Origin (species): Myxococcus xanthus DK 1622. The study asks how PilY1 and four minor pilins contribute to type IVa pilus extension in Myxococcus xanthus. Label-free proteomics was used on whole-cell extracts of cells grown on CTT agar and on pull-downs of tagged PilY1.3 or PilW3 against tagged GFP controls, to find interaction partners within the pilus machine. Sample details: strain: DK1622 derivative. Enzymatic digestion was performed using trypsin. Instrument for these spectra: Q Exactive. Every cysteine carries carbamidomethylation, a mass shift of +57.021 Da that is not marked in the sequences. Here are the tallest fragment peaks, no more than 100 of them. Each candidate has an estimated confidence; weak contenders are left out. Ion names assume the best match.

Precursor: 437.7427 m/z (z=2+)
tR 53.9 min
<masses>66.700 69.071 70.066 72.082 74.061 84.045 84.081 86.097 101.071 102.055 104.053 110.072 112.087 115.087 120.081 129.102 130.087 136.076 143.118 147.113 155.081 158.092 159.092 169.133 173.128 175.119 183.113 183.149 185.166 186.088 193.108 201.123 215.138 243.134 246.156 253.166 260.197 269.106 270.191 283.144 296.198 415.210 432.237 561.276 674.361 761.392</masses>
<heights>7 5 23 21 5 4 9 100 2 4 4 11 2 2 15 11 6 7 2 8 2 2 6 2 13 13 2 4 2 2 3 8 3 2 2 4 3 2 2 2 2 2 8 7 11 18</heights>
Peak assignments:
mz,ion
175.119,y1 +R
246.156,y2 +A
432.237,y3 +W
561.276,y4 +E
674.361,y5 +L
761.392,y6 +S
201.123,b2 +IS
158.092,y1-NH3
415.210,y3-NH3
183.113,b2-H2O
296.198,b3-H2O
173.128,a2
215.138,internal LE-CO
243.134,internal LE
84.045,E-H2O immonium
86.097,L/I immonium
102.055,E immonium
112.087,R-NH3 immonium
159.092,W immonium
Putative peptide: ISLEWAR [firm]
Molecular formula: C40H63N11O11 | Intensity explained: 56% | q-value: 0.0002 | Protein match: Beta-glucosidase A (bglA, Q1CYU5) | Species: Myxococcus xanthus | Residues the ladder does not order: none